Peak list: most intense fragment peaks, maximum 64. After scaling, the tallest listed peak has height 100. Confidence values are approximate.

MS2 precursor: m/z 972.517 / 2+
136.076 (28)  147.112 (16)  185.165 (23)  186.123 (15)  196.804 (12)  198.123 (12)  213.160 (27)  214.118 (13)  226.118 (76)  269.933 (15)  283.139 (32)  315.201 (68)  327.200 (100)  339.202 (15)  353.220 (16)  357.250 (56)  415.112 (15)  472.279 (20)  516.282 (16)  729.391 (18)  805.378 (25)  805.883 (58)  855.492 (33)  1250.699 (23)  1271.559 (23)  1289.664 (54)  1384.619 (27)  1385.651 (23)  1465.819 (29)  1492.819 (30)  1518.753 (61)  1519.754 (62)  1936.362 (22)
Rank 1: IVNVTQTSC[+57.0215]VLAWDPLK
Estimated probability: 99%
Chemical formula: C87H142N22O26S
Bond coverage: 8 of 16
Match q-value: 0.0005
Precursor neutral mass: 1943.019 Da
Explained peaks: 147.112 -> y1 | 357.250 -> y3 | 472.279 -> y4 | 729.391 -> y6 | 1289.664 -> y11 | 1518.753 -> y13 | 213.160 -> b2 | 327.200 -> b3 | 185.165 -> a2 | 1519.754 -> y13 M+1

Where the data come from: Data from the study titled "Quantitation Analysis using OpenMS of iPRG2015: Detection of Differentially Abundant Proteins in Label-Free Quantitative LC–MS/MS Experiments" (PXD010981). The sample comes from Saccharomyces cerevisiae. Sample details: strain: S288c (ATCC 204508); material: tryptic digest of whole cells with spiked-in protein digests; spike-in mixture: sample 1. Cleaved with trypsin. Spectra were recorded on Q Exactive using HCD fragmentation.